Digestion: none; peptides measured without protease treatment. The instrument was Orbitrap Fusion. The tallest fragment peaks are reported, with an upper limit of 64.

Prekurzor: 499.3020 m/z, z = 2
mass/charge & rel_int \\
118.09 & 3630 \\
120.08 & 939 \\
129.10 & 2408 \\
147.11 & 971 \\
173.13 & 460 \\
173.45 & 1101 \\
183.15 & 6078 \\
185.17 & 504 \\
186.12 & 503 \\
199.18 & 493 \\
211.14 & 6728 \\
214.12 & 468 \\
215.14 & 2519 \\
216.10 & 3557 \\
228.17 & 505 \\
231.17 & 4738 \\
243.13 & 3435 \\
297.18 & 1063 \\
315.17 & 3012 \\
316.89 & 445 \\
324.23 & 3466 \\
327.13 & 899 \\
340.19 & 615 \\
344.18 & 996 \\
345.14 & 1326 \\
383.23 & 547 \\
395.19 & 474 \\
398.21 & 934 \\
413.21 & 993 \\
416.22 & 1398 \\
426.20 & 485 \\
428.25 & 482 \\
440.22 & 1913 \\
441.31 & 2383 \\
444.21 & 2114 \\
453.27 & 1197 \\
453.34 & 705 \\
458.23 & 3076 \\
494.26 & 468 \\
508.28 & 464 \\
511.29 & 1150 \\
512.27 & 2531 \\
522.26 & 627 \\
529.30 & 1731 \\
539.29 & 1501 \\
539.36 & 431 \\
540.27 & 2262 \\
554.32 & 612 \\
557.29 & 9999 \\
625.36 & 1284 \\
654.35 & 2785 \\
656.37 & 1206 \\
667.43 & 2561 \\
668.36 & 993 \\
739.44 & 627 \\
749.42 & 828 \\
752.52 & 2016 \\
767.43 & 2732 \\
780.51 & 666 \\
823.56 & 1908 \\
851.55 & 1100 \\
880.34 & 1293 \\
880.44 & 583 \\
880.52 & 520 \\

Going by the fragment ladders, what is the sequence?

Given a precursor m/z of 499.3020 and a charge of 2+, the neutral mass equals 996.589 Da.

The y series is read from the C-terminus and starts from water plus a proton (19.018):
y1 118.09: +99.07 = V
y2 231.17: +113.08 = L/I
y4 441.31: +210.14 = a gap consistent with L/I + P
Mass difference, last y ion to MH+: 556.29 = a stretch that the mass alone does not identify

b series (read from the N-terminus; start 1.007, a proton):
b2 243.13: +242.12 = a gap consistent with E + L/I, or K + N
b3 344.18: +101.05 = T
b4 458.23: +114.05 = N
b5 557.29: +99.06 = V
b6 654.35: +97.06 = P
b7 767.43: +113.08 = L/I
b8 880.52: +113.09 = L/I
How far from the last b ion to MH+ minus water? 99.07 = V

These singly charged ions give only part of the sequence: [242.12]TNVPLLV. L stands for leucine or isoleucine, which have the same mass.

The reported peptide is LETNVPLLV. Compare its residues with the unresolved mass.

242.12 Da is LE, whose residues add up to 242.127.
Peptide mass: 996.586 Da (calculated).

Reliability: firm
Assigned peaks:
118.09,y1
231.17,y2
441.31,y4
243.13,b2
344.18,b3
458.23,b4
557.29,b5
654.35,b6
767.43,b7
880.52,b8
440.22,b4-H2O
539.29,b5-H2O
540.27,b5-NH3
749.42,b7-H2O
215.14,a2
529.30,a5
739.44,a7
315.17,int(TNV)
324.23,int(PLL)
327.13,int(ETN-H2O)
345.14,int(ETN)
444.21,int(ETNV)